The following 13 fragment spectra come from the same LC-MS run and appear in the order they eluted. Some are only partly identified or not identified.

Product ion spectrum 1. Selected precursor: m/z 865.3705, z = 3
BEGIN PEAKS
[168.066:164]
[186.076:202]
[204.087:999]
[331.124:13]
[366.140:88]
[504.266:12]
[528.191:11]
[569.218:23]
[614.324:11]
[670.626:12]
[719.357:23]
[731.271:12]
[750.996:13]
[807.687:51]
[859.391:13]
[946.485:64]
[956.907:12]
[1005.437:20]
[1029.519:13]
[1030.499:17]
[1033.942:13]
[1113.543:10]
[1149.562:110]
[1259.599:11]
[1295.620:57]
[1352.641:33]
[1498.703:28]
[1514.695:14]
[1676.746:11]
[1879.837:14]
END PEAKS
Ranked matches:
1. N[Glycan:HexNAc5Hex3Fuc1]ISQDLEK	0.90
Explained intensity: 89% | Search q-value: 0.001 | Observed mass: 2593.090 Da | Residues whose order the peaks leave open: N1-I2, S3-Q4, D5-K8
Fragment matches: 504.266 -> y4+, 719.357 -> y6+, 614.324 -> y5-H2O+, 168.066 -> HexNAc-2H2O, 186.076 -> HexNAc-H2O, 204.087 -> HexNAc, 366.140 -> HexHexNAc, 528.191 -> Hex2HexNAc, 946.485 -> Y0+, 1149.562 -> Y1+, 1295.620 -> Y1+Fuc+, 1352.641 -> Y2+, 1498.703 -> Y2+Fuc+, 1514.695 -> Y3+, 1676.746 -> Y4+, 331.124 -> int. SQD

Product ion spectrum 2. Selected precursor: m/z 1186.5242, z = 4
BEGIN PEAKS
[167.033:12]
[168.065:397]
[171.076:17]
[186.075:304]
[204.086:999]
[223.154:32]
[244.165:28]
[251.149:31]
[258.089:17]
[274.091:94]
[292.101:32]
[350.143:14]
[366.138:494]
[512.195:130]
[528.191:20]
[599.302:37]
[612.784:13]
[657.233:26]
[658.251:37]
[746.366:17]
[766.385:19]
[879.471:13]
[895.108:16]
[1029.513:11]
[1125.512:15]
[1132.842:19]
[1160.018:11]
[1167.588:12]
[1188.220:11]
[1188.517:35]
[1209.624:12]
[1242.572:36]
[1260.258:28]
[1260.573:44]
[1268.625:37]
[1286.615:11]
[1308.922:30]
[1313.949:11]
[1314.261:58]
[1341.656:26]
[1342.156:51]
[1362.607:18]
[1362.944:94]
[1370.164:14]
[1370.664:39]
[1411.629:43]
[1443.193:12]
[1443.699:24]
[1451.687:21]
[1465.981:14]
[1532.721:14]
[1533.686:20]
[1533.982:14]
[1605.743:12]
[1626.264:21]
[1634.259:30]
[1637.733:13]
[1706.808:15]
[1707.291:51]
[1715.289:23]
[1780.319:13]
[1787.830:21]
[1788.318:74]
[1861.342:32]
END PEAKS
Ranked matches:
1. HIWSLEISNKPNVSEPEEPK, glycosylated (about 2409 Da of glycan, composition uncertain), taking the precursor as the M+1 isotope peak	0.90
Observed mass: 4742.068 Da
Fragment matches: 244.165 -> y2+, 599.302 -> y5+, 251.149 -> b2+, 766.385 -> b6+, 879.471 -> b7+, 223.154 -> a2+, 168.065 -> HexNAc-2H2O, 186.075 -> HexNAc-H2O, 204.086 -> HexNAc, 274.091 -> NeuAc-H2O, 292.101 -> NeuAc, 366.138 -> HexHexNAc, 512.195 -> HexHexNAcFuc, 528.191 -> Hex2HexNAc, 657.233 -> HexHexNAcNeuAc, 1268.625 -> Y1++, 1341.656 -> Y1+Fuc++, 1370.164 -> Y2++, 1443.193 -> Y2+Fuc++, 1342.156 -> Y1+Fuc++ 13C, 1370.664 -> Y2++ 13C, 1443.699 -> Y2+Fuc++ 13C

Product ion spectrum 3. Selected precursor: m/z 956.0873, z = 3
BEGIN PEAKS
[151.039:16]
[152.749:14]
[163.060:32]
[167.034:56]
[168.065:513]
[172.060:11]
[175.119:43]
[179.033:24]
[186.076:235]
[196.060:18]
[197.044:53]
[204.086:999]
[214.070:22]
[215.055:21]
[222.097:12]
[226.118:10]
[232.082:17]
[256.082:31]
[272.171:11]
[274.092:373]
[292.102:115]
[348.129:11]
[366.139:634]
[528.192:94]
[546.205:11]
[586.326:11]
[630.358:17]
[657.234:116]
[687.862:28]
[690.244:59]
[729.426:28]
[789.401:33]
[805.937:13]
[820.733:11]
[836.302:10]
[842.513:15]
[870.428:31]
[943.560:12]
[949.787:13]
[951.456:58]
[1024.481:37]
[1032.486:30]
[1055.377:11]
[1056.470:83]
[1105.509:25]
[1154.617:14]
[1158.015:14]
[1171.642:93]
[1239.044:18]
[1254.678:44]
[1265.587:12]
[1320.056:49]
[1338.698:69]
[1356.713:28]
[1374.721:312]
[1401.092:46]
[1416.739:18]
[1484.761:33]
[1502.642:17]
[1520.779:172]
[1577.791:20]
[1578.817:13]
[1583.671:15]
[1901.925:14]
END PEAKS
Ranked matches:
1. N[Glycan:HexNAc3Hex4Fuc1NeuAc1]NTIVNELVR	0.90
Explained intensity: 80% | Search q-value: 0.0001 | Observed mass: 2865.240 Da | Residues whose order the peaks leave open: N6-V9
Fragment matches: 175.119 -> y1+, 630.358 -> y5+, 729.426 -> y6+, 842.513 -> y7+, 943.560 -> y8+, 168.065 -> HexNAc-2H2O, 186.076 -> HexNAc-H2O, 204.086 -> HexNAc, 274.092 -> NeuAc-H2O, 292.102 -> NeuAc, 366.139 -> HexHexNAc, 528.192 -> Hex2HexNAc, 586.326 -> Y0++, 657.234 -> HexHexNAcNeuAc, 687.862 -> Y1++, 789.401 -> Y2++, 870.428 -> Y3++, 951.456 -> Y4++, 1032.486 -> Y5++, 1171.642 -> Y0+, 1374.721 -> Y1+, 1520.779 -> Y1+Fuc+, 1577.791 -> Y2+, 1901.925 -> Y4+

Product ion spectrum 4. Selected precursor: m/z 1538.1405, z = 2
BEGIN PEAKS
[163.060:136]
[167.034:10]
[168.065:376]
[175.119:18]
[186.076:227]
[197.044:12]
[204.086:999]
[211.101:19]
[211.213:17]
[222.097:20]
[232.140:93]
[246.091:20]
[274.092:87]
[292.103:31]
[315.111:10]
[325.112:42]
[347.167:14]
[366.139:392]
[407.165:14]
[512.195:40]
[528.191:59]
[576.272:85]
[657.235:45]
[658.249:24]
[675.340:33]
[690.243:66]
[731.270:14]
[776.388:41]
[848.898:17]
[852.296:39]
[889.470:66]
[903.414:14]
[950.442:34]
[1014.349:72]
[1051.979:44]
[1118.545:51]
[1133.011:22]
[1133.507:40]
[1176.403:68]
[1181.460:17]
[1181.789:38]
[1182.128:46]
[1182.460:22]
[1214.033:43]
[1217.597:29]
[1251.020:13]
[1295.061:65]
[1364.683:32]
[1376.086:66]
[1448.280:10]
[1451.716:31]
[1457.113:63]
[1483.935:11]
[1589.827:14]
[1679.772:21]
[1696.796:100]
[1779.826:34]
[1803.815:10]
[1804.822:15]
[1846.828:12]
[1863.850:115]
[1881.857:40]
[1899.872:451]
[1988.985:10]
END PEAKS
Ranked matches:
1. NMSFVNDLTVTQDGR with an N-glycan of about 1378 Da, composition not settled	0.90
Observed mass: 3074.266 Da
Fragment matches: 175.119 -> y1+, 232.140 -> y2+, 347.167 -> y3+, 576.272 -> y5+, 675.340 -> y6+, 776.388 -> y7+, 889.470 -> y8+, 1118.545 -> y10+, 1217.597 -> y11+, 1364.683 -> y12+, 1451.716 -> y13+, 246.091 -> b2+, 315.111 -> b3-H2O+, 168.065 -> HexNAc-2H2O, 186.076 -> HexNAc-H2O, 204.086 -> HexNAc, 366.139 -> HexHexNAc, 528.191 -> Hex2HexNAc, 848.898 -> Y0++, 950.442 -> Y1++, 1051.979 -> Y2++, 1133.011 -> Y3++, 1214.033 -> Y4++, 1295.061 -> Y5++, 1696.796 -> Y0+, 1899.872 -> Y1+, 1133.507 -> Y3++ 13C

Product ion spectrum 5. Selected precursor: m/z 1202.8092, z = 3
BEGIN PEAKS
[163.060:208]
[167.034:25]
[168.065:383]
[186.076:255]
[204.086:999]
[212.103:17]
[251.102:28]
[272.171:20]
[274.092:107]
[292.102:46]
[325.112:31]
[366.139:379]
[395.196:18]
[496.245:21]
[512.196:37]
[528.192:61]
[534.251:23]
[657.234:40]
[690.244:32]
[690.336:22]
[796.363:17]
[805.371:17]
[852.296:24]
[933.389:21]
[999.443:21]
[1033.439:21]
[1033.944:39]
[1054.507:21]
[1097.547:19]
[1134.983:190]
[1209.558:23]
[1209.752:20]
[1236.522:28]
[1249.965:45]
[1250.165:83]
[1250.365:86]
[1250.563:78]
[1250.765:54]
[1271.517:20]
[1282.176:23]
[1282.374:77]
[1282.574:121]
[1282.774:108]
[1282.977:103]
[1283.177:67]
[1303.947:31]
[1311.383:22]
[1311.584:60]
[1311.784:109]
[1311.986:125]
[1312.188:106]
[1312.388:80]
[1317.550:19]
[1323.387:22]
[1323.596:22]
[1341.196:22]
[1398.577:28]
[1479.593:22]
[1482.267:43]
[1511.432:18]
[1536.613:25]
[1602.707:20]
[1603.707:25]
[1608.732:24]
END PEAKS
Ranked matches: no peptide assigned
Observed mass: 3605.406 Da

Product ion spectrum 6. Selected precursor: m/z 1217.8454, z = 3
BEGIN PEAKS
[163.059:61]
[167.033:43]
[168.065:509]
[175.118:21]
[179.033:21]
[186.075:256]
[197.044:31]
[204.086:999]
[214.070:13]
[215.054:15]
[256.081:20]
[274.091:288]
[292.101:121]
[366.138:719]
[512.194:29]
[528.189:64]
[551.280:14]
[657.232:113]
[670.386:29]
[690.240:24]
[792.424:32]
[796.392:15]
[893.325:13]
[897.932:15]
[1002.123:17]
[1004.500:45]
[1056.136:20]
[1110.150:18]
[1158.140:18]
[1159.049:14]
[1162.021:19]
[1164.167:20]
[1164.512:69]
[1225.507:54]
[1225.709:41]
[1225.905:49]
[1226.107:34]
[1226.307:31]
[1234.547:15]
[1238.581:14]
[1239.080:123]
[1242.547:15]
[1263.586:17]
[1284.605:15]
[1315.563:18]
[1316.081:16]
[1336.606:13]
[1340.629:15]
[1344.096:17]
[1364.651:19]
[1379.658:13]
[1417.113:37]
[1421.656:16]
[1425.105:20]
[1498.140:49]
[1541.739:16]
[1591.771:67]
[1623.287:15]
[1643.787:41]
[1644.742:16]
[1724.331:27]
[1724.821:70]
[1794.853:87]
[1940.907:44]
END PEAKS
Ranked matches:
1. N[Glycan:HexNAc4Hex5Fuc1NeuAc1]LTVC[Carbamidomethyl]PDGALFEQK	0.90
Explained intensity: 73% | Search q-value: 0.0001 | Observed mass: 3650.514 Da | Residues whose order the peaks leave open: N1-L2, V4-C5, P6-D7, G8-L10, F11-K14
Fragment matches: 551.280 -> y4+, 792.424 -> y7+, 1004.500 -> y9+, 1263.586 -> y11+, 1364.651 -> y12+, 168.065 -> HexNAc-2H2O, 186.075 -> HexNAc-H2O, 204.086 -> HexNAc, 274.091 -> NeuAc-H2O, 292.101 -> NeuAc, 366.138 -> HexHexNAc, 512.194 -> HexHexNAcFuc, 528.189 -> Hex2HexNAc, 657.232 -> HexHexNAcNeuAc, 796.392 -> Y0++, 897.932 -> Y1++, 1242.547 -> Y5++, 1591.771 -> Y0+, 1794.853 -> Y1+, 1940.907 -> Y1+Fuc+

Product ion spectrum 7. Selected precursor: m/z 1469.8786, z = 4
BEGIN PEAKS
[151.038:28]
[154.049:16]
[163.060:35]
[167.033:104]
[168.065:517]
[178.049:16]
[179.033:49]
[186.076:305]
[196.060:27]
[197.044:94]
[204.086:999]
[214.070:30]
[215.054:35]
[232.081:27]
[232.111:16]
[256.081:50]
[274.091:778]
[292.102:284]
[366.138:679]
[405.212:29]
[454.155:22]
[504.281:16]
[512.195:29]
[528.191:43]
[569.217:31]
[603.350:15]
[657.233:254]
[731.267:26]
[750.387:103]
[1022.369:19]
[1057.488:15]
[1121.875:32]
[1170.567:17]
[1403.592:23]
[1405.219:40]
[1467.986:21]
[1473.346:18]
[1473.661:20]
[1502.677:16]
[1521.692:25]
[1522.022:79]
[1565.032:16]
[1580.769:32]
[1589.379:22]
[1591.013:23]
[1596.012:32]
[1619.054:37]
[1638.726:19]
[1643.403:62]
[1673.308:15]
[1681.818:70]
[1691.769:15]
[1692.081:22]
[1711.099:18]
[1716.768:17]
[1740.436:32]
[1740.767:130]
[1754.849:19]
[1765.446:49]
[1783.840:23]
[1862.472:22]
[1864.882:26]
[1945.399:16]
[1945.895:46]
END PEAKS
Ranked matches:
1. YIQVVYLHNNN[Glycan:HexNAc5Hex6Fuc1NeuAc2]ISVVGSSDFC[Carbamidomethyl]PPGHNTK selected as M+1	0.90
Explained intensity: 75% | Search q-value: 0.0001 | Observed mass: 5875.485 Da (M+1 peak) | Residues whose order the peaks leave open: Y1-Q3, Y6-V14, G16-D19, F20-C21, P22-K28
Fragment matches: 750.387 -> y7+, 1057.488 -> y9+, 1403.592 -> y13+, 1502.677 -> y14+, 405.212 -> b3+, 504.281 -> b4+, 603.350 -> b5+, 1783.840 -> y17-H2O+, 168.065 -> HexNAc-2H2O, 186.076 -> HexNAc-H2O, 204.086 -> HexNAc, 274.091 -> NeuAc-H2O, 292.102 -> NeuAc, 366.138 -> HexHexNAc, 512.195 -> HexHexNAcFuc, 528.191 -> Hex2HexNAc, 657.233 -> HexHexNAcNeuAc, 1681.818 -> Y1++, 1754.849 -> Y1+Fuc++, 1945.399 -> Y4++, 1945.895 -> Y4++ 13C

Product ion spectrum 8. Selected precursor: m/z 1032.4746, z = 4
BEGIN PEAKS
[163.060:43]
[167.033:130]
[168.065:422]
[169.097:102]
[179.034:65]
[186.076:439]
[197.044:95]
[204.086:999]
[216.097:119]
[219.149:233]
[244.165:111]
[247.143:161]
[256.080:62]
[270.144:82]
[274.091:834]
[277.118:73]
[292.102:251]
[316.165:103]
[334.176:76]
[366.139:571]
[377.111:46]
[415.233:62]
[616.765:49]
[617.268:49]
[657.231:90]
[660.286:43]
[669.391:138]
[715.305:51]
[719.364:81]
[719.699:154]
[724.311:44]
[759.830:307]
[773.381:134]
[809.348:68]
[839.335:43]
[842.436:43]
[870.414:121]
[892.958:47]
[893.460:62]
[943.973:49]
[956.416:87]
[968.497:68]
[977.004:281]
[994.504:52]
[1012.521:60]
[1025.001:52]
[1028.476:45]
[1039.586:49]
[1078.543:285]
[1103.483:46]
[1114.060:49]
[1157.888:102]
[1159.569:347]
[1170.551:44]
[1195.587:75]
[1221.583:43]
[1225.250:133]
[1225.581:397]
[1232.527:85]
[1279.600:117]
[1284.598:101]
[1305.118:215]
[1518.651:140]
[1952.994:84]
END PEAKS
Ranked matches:
1. FVSVTC[Carbamidomethyl]DFFESQAPATGSENSAVNQKPTNLPK plus O-linked sugar of composition HexNAc1Hex1NeuAc1 (+656.228 Da), site not determined	0.90
Observed mass: 4125.869 Da
Fragment matches: 244.165 -> y2+, 669.391 -> y6+, 1039.586 -> y9+, 842.436 -> y16++, 892.958 -> y17++, 1952.994 -> y19+, 977.004 -> y19++, 1012.521 -> y20++, 247.143 -> b2+, 334.176 -> b3+, 809.348 -> b7+, 956.416 -> b8+, 1103.483 -> b9+, 1232.527 -> b10+, 1518.651 -> b13+, 968.497 -> y19-NH3++, 316.165 -> b3-H2O+, 415.233 -> b4-H2O+, 219.149 -> a2+, 168.065 -> HexNAc-2H2O, 186.076 -> HexNAc-H2O, 204.086 -> HexNAc, 274.091 -> NeuAc-H2O, 292.102 -> NeuAc, 366.139 -> HexHexNAc, 657.231 -> HexHexNAcNeuAc, 1225.250 -> Y1+++, 169.097 -> int. AP, 216.097 -> int. SQ, 270.144 -> int. PAT, 277.118 -> int. FE, 377.111 -> int. TC[Carbamidomethyl]D, 893.460 -> y17++ 13C, 1225.581 -> Y1+++ 13C

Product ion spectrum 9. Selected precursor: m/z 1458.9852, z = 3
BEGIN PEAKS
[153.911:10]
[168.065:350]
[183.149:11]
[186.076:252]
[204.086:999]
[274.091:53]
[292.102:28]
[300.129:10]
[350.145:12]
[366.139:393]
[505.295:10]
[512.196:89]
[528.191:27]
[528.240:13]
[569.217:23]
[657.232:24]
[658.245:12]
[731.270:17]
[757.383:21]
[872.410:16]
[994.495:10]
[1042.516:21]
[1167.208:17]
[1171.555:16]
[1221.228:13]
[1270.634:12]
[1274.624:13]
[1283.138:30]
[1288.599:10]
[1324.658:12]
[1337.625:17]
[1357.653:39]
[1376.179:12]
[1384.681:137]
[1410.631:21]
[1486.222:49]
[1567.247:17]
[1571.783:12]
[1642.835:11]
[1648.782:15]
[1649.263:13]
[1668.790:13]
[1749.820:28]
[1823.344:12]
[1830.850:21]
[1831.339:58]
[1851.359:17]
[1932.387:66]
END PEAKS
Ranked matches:
1. DLQGNPIANATISVEGIDHDVTSAK with an N-glycan of about 1810 Da, composition not settled	0.90
Observed mass: 4373.934 Da
Fragment matches: 505.295 -> y5+, 757.383 -> y7+, 872.410 -> y8+, 1042.516 -> y10+, 1171.555 -> y11+, 1270.634 -> y12+, 1357.653 -> y13+, 1571.783 -> y15+, 1642.835 -> y16+, 528.240 -> b5+, 994.495 -> b10+, 168.065 -> HexNAc-2H2O, 186.076 -> HexNAc-H2O, 204.086 -> HexNAc, 366.139 -> HexHexNAc, 512.196 -> HexHexNAcFuc, 528.191 -> Hex2HexNAc, 1283.138 -> Y0++, 1384.681 -> Y1++, 1486.222 -> Y2++, 1567.247 -> Y3++, 300.129 -> int. QGN

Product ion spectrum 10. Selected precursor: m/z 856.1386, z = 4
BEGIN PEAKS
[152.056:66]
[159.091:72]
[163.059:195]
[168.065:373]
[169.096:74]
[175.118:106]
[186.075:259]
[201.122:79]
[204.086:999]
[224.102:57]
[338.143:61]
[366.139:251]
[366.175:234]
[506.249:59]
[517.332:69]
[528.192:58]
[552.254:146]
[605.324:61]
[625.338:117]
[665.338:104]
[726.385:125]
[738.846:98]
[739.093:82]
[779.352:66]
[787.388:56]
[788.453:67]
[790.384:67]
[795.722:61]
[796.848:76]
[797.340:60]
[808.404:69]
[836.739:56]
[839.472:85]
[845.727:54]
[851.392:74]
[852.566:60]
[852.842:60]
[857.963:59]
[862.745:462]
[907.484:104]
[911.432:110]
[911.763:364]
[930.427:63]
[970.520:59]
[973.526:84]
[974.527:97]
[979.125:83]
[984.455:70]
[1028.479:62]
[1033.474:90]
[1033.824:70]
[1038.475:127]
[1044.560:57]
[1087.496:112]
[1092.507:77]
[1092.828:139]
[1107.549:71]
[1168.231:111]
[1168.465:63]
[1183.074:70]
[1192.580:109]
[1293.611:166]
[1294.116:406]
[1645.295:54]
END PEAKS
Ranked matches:
1. LDHWLMSN[Glycan:HexNAc2Hex3Fuc1]SSELMITHALER	0.90
Explained intensity: 56% | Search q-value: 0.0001 | Observed mass: 3420.525 Da | Residues whose order the peaks leave open: L1-H3, M6-M13, H16-E19
Fragment matches: 175.118 -> y1+, 625.338 -> y5+, 726.385 -> y6+, 839.472 -> y7+, 366.175 -> b3+, 552.254 -> b4+, 665.338 -> b5+, 851.392 -> y15-NH3++, 201.122 -> a2+, 168.065 -> HexNAc-2H2O, 186.075 -> HexNAc-H2O, 204.086 -> HexNAc, 366.139 -> HexHexNAc, 528.192 -> Hex2HexNAc, 862.745 -> Y1+++, 911.432 -> Y1+Fuc+++, 979.125 -> Y2+Fuc+++, 984.455 -> Y3+++, 1038.475 -> Y4+++, 1293.611 -> Y1++, 159.091 -> imm(W), 1294.116 -> Y1++ 13C

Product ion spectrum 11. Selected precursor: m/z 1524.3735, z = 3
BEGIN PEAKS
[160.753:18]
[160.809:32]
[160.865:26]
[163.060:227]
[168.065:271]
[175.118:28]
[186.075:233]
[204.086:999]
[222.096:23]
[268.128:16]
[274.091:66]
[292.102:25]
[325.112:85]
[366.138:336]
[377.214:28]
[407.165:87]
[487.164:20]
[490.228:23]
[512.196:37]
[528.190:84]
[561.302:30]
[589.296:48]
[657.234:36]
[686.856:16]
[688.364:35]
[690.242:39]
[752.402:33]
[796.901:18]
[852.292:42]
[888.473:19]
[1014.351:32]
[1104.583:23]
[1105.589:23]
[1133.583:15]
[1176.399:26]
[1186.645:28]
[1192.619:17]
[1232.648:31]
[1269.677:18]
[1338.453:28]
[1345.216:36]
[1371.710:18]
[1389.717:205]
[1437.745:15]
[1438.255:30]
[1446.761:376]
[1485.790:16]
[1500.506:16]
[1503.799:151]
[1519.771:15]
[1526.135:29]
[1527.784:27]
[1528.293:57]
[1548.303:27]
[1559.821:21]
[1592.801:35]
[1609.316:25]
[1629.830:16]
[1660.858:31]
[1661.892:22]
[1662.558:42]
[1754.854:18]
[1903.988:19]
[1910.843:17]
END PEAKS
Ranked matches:
1. VPTSGFVSLTSGVTGIPTSPVTNLTTR, glycosylated (about 1882 Da of glycan, composition uncertain)	0.90
Observed mass: 4570.099 Da
Fragment matches: 175.118 -> y1+, 377.214 -> y3+, 1186.645 -> y11+, 589.296 -> b6+, 688.364 -> b7+, 888.473 -> b9+, 1133.583 -> b12+, 1232.648 -> b13+, 1503.799 -> b16+, 1485.790 -> b16-H2O+, 561.302 -> a6+, 1105.589 -> a12+, 168.065 -> HexNAc-2H2O, 186.075 -> HexNAc-H2O, 204.086 -> HexNAc, 274.091 -> NeuAc-H2O, 292.102 -> NeuAc, 366.138 -> HexHexNAc, 512.196 -> HexHexNAcFuc, 528.190 -> Hex2HexNAc, 657.234 -> HexHexNAcNeuAc, 1345.216 -> Y0++, 1446.761 -> Y1++, 1548.303 -> Y2++, 490.228 -> int. PTSGF

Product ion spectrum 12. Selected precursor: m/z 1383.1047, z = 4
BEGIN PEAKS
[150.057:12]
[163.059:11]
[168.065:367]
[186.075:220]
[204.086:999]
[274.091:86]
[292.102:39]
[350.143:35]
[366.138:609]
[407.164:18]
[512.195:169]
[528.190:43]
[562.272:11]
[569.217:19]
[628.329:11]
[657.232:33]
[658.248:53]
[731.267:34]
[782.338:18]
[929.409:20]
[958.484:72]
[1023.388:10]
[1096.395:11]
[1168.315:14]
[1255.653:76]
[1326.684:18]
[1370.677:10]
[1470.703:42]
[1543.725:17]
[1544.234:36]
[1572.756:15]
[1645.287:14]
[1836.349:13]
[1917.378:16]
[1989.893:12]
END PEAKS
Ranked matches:
1. NPNNDQVFPNGTLAPSIPIWGGSWR with an N-glycan of about 2791 Da, composition not settled, taking the precursor as the M+1 isotope peak	0.90
Observed mass: 5528.390 Da
Fragment matches: 562.272 -> y5+, 958.484 -> y8+, 1255.653 -> y11+, 628.329 -> y11++, 1326.684 -> y12+, 782.338 -> b7+, 929.409 -> b8+, 168.065 -> HexNAc-2H2O, 186.075 -> HexNAc-H2O, 204.086 -> HexNAc, 366.138 -> HexHexNAc, 512.195 -> HexHexNAcFuc, 528.190 -> Hex2HexNAc, 1470.703 -> Y1++, 1543.725 -> Y1+Fuc++, 1645.287 -> Y2+Fuc++, 1544.234 -> Y1+Fuc++ 13C

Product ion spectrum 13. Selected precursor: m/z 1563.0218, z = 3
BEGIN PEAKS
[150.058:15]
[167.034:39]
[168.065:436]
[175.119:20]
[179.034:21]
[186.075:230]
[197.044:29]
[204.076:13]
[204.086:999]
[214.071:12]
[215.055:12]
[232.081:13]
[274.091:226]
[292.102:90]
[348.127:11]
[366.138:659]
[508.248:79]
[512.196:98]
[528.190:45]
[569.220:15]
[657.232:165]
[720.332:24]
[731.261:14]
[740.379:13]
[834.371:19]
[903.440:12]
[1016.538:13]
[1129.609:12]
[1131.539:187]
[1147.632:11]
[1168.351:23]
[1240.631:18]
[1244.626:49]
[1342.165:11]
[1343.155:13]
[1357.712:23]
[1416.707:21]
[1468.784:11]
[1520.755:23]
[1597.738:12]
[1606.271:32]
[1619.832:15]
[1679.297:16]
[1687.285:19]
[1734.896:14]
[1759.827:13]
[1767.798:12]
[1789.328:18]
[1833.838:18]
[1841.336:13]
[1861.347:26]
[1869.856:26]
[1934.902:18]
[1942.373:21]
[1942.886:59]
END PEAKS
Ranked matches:
1. LLNTTDVYLLPSLNPDGFER, glycosylated (about 2409 Da of glycan, composition uncertain), taking the precursor as the M+1 isotope peak	0.90
Observed mass: 4686.044 Da
Fragment matches: 175.119 -> y1+, 508.248 -> y4+, 720.332 -> y6+, 834.371 -> y7+, 1131.539 -> y10+, 1244.626 -> y11+, 1357.712 -> y12+, 1520.755 -> y13+, 1619.832 -> y14+, 1734.896 -> y15+, 740.379 -> b7-NH3+, 903.440 -> b8-NH3+, 1016.538 -> b9-NH3+, 1129.609 -> b10-NH3+, 168.065 -> HexNAc-2H2O, 186.075 -> HexNAc-H2O, 204.086 -> HexNAc, 274.091 -> NeuAc-H2O, 292.102 -> NeuAc, 366.138 -> HexHexNAc, 512.196 -> HexHexNAcFuc, 528.190 -> Hex2HexNAc, 657.232 -> HexHexNAcNeuAc, 1240.631 -> Y1++, 1342.165 -> Y2++

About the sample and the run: Proteins digested either in solution (ISD) or by protein aggregation capture (PAC); optional plasma pretreatments coded SMSC and RPR; LC-MS/MS proteomics. The digesting enzyme was trypsin. Which fragmentation method? HCD.